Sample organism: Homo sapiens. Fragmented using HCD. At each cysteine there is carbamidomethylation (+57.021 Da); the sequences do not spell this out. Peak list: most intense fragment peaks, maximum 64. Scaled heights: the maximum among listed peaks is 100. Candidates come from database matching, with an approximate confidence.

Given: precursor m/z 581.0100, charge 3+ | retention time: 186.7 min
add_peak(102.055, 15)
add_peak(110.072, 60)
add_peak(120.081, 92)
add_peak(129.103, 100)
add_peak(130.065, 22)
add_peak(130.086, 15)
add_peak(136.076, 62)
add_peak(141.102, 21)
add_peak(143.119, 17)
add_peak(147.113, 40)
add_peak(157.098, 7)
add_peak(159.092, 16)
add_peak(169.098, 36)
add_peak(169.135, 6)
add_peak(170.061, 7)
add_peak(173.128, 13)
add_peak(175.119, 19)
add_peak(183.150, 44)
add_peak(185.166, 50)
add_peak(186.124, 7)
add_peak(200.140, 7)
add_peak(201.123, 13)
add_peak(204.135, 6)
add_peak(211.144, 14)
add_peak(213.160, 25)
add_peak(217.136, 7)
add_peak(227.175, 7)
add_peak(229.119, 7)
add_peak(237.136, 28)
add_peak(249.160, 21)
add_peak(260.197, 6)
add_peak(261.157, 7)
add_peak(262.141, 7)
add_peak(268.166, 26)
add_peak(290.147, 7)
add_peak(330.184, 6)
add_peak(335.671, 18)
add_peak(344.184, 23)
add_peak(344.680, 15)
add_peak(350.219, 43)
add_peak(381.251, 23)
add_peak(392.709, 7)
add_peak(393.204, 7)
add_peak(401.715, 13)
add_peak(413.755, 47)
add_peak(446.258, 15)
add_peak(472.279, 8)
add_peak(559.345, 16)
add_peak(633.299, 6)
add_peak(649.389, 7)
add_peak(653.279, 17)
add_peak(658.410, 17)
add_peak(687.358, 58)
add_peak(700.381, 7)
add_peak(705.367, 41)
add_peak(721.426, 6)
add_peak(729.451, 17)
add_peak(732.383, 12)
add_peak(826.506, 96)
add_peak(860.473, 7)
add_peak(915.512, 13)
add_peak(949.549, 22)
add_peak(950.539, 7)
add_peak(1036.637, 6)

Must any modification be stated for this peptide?
Yes, it carries deamidation on N16.

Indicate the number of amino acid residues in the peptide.
Number of residues: 17.

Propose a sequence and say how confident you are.
VHLPNGSPIPAVLLAN(deam)K
Match confidence: 90%
Also possible: none in contention

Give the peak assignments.
129.103: y1-18, 826.506: y8, 110.072: Imm-H, 687.358: b7-18, 185.166: int VL-28, 413.755: y8^2, 183.150: int LP-28, 350.219: b3, 705.367: b7, 147.113: y1, 169.098: int PA, 237.136: b2, 268.166: int PAV, 213.160: int VL, 381.251: int IPAV, 344.184: b7-18^2, 141.102: int PA-28, 658.410: y6, 729.451: y7, 559.345: y5, 344.680: b7-17^2, 446.258: y4, 130.086: y1-17, 211.144: int LP, 401.715: b8^2, 915.512: b9, 392.709: b8-18^2, 262.141: y2, 227.175: int LL, 393.204: b8-17^2, 1036.637: y10

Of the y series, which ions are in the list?
y1, y2, y4, y5, y6, y7, y8 and y10.

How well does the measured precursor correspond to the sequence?
Calculated m/z: 581.0051; error: +8.5 ppm.